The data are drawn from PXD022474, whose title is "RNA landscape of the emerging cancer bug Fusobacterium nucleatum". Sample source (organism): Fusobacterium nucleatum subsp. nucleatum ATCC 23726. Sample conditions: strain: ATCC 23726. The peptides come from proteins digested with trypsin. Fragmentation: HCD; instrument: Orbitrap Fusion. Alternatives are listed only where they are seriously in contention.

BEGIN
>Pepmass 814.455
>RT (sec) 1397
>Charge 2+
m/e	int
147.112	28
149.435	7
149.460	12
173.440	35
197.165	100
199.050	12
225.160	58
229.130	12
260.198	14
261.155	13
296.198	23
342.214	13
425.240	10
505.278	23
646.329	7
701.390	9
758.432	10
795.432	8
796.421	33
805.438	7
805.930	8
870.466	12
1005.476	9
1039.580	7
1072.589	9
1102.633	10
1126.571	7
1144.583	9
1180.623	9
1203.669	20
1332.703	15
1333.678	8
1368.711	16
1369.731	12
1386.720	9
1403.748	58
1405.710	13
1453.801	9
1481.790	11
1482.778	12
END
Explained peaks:
147.11  y1 +K
260.20  y2 +I
758.43  y7
1102.63  y10 +STR
1203.67  y11 +T
1332.70  y12 +E
1403.75  y13 +A
225.16  b2 +(+26)-VV
296.20  b3 +A
425.24  b4 +E
870.47  b8
1180.62  b11 +PVN
1368.71  b13 +TS
1481.79  b14 +I
1386.72  y13-NH3
197.17  a2
1453.80  a14
805.44  prec-H2O^2
805.93  prec-NH3^2
Proposed peptides:
1) (+26)-VVAETSTRPVNTSIK, probability 0.75
Observed mass: 1626.895 Da